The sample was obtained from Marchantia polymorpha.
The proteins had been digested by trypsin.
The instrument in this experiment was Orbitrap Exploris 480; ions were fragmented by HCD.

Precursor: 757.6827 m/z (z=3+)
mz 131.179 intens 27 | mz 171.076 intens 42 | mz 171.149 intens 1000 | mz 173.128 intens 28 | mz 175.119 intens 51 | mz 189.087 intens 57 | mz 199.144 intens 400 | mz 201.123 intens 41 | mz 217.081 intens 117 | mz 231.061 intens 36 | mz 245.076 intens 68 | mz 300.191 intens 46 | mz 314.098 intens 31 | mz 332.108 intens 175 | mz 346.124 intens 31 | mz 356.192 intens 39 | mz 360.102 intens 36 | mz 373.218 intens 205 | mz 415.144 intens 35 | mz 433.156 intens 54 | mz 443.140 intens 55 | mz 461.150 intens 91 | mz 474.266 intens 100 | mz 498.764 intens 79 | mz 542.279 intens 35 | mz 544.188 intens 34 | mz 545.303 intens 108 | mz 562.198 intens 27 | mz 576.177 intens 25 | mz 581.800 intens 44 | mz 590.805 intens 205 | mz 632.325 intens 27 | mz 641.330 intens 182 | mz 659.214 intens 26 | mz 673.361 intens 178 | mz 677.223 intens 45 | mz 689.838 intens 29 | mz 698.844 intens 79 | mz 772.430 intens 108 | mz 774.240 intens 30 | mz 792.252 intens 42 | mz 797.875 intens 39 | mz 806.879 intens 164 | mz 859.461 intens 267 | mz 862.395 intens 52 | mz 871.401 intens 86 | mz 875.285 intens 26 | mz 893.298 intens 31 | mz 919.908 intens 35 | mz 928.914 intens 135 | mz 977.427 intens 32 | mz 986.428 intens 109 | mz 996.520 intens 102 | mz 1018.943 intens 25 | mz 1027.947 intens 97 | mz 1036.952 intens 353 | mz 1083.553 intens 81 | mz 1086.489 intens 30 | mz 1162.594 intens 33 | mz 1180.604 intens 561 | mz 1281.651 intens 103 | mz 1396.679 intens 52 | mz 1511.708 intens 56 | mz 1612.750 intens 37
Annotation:
y1: 175.119
y3: 373.218
y4: 474.266
y5: 545.303
y6: 673.361
y7: 772.430
y8: 859.461
y9: 996.520
y9++: 498.764
y10: 1083.553
y10++: 542.279
y11: 1180.604
y11++: 590.805
y12: 1281.651
y12++: 641.330
y13: 1396.679
y13++: 698.844
y14: 1511.708
y15: 1612.750
y15++: 806.879
y16++: 871.401
y17++: 928.914
y18++: 986.428
y19++: 1036.952
y20++: 1086.489
b2: 199.144
b3: 300.191
y3-NH3: 356.192
y11-H2O: 1162.594
y11-H2O++: 581.800
y12-H2O++: 632.325
y13-H2O++: 689.838
y15-H2O++: 797.875
y16-H2O++: 862.395
y17-H2O++: 919.908
y18-H2O++: 977.427
y19-H2O++: 1027.947
a2: 171.149
internal VT-CO: 173.128
internal TD-CO: 189.087
internal VT: 201.123
internal TD: 217.081
internal DD: 231.061
internal DE: 245.076
internal TDD-H2O: 314.098
internal TDD: 332.108
internal DET: 346.124
internal DDE: 360.102
internal TDDT: 433.156
internal TDDE: 461.150
Top candidate: VVTDDETDDTPSHSVQATPTR
Match probability: 99%
Formula: C92H147N27O40
Precursor error: -1.6 ppm
Bond coverage: 19 of 20
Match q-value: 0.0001